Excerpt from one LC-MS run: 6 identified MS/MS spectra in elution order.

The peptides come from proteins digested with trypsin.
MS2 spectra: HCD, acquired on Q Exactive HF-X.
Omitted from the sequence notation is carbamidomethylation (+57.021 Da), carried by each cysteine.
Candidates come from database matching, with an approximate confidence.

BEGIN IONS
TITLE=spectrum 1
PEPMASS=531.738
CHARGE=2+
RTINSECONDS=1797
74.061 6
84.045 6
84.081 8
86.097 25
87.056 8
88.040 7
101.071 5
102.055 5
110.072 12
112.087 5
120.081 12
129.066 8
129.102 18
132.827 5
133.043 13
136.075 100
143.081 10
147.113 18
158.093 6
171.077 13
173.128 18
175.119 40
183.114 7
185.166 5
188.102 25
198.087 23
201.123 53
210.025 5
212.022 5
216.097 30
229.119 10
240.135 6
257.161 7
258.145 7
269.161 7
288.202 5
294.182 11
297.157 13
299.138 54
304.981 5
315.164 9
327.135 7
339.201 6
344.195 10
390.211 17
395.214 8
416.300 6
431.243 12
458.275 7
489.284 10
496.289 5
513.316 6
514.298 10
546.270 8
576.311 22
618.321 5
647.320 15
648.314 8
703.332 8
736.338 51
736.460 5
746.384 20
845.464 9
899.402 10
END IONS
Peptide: YYCSVGTGR
Conf.: firm
Formula: C45H67N13O15S
Assignments: T immonium (74.061), R-NH3 immonium (112.087), C(cam) immonium (133.043), Y immonium (136.075), y1-NH3 (158.093), y1 (175.119), int GTG-H2O (198.087), int GTG (216.097), int VGT-H2O (240.135), int VGT (258.145), a2 (299.138), int VGTG (315.164), b2 (327.135), y4 (390.211), y5 (489.284), y6 (576.311), y7 (736.338), y8 (899.402)

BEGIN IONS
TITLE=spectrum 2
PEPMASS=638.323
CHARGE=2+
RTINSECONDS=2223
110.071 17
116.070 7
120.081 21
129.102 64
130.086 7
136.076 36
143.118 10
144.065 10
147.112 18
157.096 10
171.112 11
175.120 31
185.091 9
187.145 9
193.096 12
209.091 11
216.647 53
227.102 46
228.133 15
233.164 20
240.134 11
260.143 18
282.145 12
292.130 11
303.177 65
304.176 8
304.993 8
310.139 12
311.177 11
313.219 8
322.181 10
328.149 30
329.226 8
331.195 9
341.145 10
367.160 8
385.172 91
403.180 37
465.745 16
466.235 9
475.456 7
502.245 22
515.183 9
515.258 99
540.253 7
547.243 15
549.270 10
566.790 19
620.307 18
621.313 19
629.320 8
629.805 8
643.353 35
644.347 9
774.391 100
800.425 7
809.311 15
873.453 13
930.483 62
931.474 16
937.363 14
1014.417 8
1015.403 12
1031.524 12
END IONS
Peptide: [+42.0106]-TTTGVMKPDAGR
Conf.: firm
Formula: C52H90N16O19S
Assignments: a1 (116.070), int GV-CO (129.102), b1 (144.065), int GV (157.096), y1 (175.120), b2-H2O (227.102), int MK (260.143), y3 (303.177), y6²⁺ (322.181), b3-H2O (328.149), int PDAG (341.145), b4-H2O (385.172), b4 (403.180), y9²⁺ (465.745), b5 (502.245), y5 (515.258), y11²⁺ (566.790), precursor-H2O²⁺ (629.320), precursor-NH3²⁺ (629.805), y6 (643.353), y7 (774.391), y8 (873.453), y9 (930.483), y10 (1031.524)

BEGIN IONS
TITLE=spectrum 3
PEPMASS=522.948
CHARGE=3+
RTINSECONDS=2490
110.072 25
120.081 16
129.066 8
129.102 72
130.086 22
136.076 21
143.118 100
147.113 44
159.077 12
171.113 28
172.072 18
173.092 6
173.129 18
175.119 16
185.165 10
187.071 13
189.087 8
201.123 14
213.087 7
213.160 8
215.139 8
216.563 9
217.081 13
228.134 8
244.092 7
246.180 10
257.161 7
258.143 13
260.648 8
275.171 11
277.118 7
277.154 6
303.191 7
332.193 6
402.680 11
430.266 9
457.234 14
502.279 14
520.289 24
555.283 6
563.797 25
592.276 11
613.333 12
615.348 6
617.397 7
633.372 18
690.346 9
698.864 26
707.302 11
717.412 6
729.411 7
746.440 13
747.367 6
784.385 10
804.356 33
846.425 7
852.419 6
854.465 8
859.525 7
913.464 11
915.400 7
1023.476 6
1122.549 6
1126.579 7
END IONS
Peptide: GLGNVGNTHETLVQK
Conf.: firm
Formula: C66H111N21O23
Assignments: H immonium (110.072), y1-H2O (129.102), y1-NH3 (130.086), a2 (143.118), y1 (147.113), b2 (171.113), b3 (228.134), y2-H2O (257.161), y2-NH3 (258.143), y2 (275.171), y10-NH3²⁺ (555.283), y10²⁺ (563.797), y11²⁺ (613.333), y13-NH3²⁺ (690.346), y13²⁺ (698.864), y6 (717.412), y7 (854.465), y10 (1126.579)

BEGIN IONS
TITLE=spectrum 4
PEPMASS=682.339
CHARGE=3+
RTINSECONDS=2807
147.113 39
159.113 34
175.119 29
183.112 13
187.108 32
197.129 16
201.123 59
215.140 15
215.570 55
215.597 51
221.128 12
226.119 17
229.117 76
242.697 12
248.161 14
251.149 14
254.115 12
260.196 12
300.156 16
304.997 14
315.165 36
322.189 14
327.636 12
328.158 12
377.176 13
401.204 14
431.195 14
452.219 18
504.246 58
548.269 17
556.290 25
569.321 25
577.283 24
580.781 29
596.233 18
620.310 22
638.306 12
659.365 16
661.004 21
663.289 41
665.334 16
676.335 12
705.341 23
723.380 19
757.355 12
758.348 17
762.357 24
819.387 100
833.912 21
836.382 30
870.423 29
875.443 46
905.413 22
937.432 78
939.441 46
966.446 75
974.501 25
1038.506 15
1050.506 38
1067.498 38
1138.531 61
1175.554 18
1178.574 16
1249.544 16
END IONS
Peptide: ADKDNNVLHVTDTGIGM[+15.9949]TK
Conf.: firm
Formula: C84H141N25O32S
Assignments: y1 (147.113), b4²⁺ (215.597), y2 (248.161), b3 (315.165), int NNV (328.158), y4 (452.219), b9²⁺ (504.246), y5-NH3 (548.269), y17³⁺ (620.310), y7-CH4SO (659.365), precursor-CH4SO³⁺ (661.004), precursor-H2O³⁺ (676.335), y7 (723.380), b7 (757.355), b8 (870.423), y9-CH4SO (875.443), y9 (939.441), y10 (1038.506), y11 (1175.554)

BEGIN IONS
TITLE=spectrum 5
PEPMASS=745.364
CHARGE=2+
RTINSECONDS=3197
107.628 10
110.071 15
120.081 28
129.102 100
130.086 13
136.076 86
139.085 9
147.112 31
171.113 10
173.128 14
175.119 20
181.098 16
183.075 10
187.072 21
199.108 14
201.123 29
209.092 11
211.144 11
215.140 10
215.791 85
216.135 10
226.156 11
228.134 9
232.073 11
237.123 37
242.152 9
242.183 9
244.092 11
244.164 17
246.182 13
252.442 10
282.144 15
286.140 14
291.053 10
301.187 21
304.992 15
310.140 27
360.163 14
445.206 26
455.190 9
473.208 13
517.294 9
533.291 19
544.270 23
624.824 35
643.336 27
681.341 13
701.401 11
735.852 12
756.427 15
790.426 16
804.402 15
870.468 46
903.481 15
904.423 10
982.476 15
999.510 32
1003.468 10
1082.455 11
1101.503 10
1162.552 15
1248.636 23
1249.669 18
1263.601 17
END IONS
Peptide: EPTYENLVNEGPK
Conf.: firm
Formula: C65H100N16O24
Assignments: y1-H2O (129.102), y1-NH3 (130.086), Y immonium (136.076), y1 (147.112), a2 (199.108), b2-H2O (209.092), y2-H2O (226.156), y2 (244.164), y3 (301.187), b3-H2O (310.140), b4-H2O (473.208), y5 (544.270), y6 (643.336), y7 (756.427), y8 (870.468), y9-NH3 (982.476), y9 (999.510), y10 (1162.552), y11 (1263.601)

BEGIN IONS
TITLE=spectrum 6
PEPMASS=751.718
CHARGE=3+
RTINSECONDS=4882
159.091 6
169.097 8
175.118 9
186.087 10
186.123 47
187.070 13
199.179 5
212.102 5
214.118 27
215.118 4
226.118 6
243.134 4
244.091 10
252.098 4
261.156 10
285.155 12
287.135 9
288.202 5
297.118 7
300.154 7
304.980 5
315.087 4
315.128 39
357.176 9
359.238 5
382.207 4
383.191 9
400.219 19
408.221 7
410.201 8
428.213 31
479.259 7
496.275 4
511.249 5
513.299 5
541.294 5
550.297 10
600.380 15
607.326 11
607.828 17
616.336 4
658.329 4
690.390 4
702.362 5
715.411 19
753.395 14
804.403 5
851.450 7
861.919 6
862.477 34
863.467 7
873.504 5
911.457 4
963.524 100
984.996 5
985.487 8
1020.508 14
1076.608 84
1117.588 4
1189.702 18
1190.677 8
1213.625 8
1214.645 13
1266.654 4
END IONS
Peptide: NVAFVDFGHSSLQTSIAAFNK
Conf.: firm
Formula: C102H153N27O31
Assignments: a2 (186.123), b2 (214.118), y2 (261.156), b3 (285.155), y3 (408.221), y4 (479.259), y5 (550.297), y13²⁺ (702.362), y15²⁺ (804.403), y8 (851.450), y16²⁺ (861.919), y17²⁺ (911.457), y18²⁺ (984.996), y19²⁺ (1020.508), y12 (1266.654)
Another precursor seems to contribute: AGGEIITFDQLALR (2+), giving y1 (175.118), b3 (186.087), y2 (288.202), b4 (315.128), y3 (359.238), b5 (428.213), b6 (541.294), y5 (600.380), y6 (715.411), y7 (862.477), y8 (963.524), y9 (1076.608)